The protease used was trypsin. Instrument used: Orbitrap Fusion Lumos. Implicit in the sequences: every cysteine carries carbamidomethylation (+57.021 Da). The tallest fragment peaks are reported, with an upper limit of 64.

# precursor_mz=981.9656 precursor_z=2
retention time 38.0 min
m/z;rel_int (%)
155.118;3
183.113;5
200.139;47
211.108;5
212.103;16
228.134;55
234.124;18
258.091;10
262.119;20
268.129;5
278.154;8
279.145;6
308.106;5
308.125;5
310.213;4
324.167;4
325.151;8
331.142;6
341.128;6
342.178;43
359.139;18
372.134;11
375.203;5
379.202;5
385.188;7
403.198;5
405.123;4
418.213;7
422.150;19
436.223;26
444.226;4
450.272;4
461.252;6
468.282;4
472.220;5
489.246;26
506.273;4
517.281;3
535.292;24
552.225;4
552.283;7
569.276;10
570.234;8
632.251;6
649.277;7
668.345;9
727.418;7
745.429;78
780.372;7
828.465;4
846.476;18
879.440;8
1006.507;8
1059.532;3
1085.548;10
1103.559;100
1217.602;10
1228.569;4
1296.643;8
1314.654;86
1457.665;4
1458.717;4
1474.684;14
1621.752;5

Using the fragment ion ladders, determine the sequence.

With m/z 981.9656 and charge 2+, the precursor has a neutral mass of 1961.917 Da.

From the C-terminus, the y series, with water plus one proton (19.018) as its origin:
y2 278.154: +259.136 = perhaps K + M (order unknown)
y3 379.202: +101.048 = T
y4 436.223: +57.021 = G
y5 535.292: +99.069 = V
y7 745.429: +210.137 = perhaps L/I + P (order unknown)
y8 846.476: +101.047 = T
y9 1006.507: +160.031 = C(+57.02)
y10 1103.559: +97.052 = P
y11 1217.602: +114.043 = N
y12 1314.654: +97.052 = P
y13 1474.684: +160.030 = C(+57.02)
y14 1621.752: +147.068 = F
The gap from the last y ion to the whole peptide (MH+) is 341.17, which corresponds to an unread stretch

b series (read from the N-terminus; start 1.007, a proton):
b2 228.134: +227.127 = perhaps A + R, or L/I + N, or Q + V (order unknown)
b3 342.178: +114.044 = N
b4 489.246: +147.068 = F
b5 649.277: +160.031 = C(+57.02)

What the steps support is (227.127 Da)NFCPNPCT(210.137 Da)VGT(259.136 Da); they leave the rest open.

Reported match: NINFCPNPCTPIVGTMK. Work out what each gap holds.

- NI: calculated 227.127, observed 227.127
- PI: calculated 210.137, observed 210.137
- MK: calculated 259.135, observed 259.136
The peptide's calculated mass is 1961.916 Da.

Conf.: 99%
Interpreted peaks: a2 (200.14), b2-NH3 (211.11), int PN (212.10), b2 (228.13), int NF-CO (234.12), int CP (258.09), int NF (262.12), y2 (278.15), int FC (308.11), int PIV (310.21), b3-H2O (324.17), b3-NH3 (325.15), int PCT-H2O (341.13), b3 (342.18), int PCT (359.14), int CPN (372.13), int INF (375.20), y3 (379.20), y4-H2O (418.21), int NFC (422.15), y4 (436.22), a4 (461.25), int PIVGT (468.28), b4-NH3 (472.22), b4 (489.25), y5-H2O (517.28), y5 (535.29), y10²⁺ (552.28), int PCTPI (569.28), int PNPCT (570.23), b5-NH3 (632.25), b5 (649.28), int PCTPIV (668.35), y7-H2O (727.42), y7 (745.43), y8-H2O (828.47), y8 (846.48), y9 (1006.51), y10-H2O (1085.55), y10 (1103.56), y11 (1217.60), y12-H2O (1296.64), y12 (1314.65), y13-NH3 (1457.67), y13 (1474.68), y14 (1621.75)